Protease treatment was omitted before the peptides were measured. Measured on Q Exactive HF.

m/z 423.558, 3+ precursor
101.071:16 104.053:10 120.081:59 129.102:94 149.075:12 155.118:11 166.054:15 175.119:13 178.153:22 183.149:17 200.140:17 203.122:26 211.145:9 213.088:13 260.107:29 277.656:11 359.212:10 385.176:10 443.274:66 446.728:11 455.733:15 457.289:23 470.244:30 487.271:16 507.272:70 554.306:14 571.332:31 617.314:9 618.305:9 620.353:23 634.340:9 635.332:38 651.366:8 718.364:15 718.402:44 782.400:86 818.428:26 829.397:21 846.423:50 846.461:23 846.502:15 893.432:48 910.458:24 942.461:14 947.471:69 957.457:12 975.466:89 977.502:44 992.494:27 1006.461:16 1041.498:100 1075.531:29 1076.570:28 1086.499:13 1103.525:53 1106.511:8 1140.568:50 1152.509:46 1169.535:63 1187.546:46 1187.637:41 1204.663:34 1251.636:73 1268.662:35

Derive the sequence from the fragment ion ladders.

Charge 3+ and m/z 423.558 put the neutral mass of the precursor at 1267.652 Da.

y ladder from the C-terminus, baseline water + proton = 19.018:
y1 175.119: +156.101 = R
y ion 507.272: +332.153 = unidentified residues
y ion 635.332: +128.060 = Q
y ion 782.400: +147.068 = F
y ion 910.458: +128.058 = Q
y ion 1041.498: +131.040 = M
y ion 1140.568: +99.070 = V
From the last y ion to the whole peptide (MH+): 128.09 = K

b series from the N-terminal end, starting value H+ (1.007):
b ion 359.212: +358.205 = unidentified residues
b ion 487.271: +128.059 = Q
b ion 634.340: +147.069 = F

From these steps alone: KVMQFQ<gap 332.153>R.

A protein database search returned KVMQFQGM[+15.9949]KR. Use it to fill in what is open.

332.153: GM[+15.9949]K, 332.152 by calculation
Whole peptide: calculated 1267.653 Da, measured 1267.652.

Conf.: 0.99
Fragment assignments:
immonium Q: 101.071
immonium M: 104.053
immonium F: 120.081
y1: 175.119
b2-17: 211.145
b3: 359.212
y4-64: 443.274
y7(2+): 455.733
b4-17: 470.244
b4: 487.271
y4: 507.272
y5-64: 571.332
b5-17: 617.314
y5-17: 618.305
b5: 634.340
y5: 635.332
y6-64: 718.402
y6: 782.400
y7-64: 846.461
y7-17: 893.432
y7: 910.458
y8-64: 977.502
y8: 1041.498
y9-64: 1076.570
y9: 1140.568
precursor: 1268.662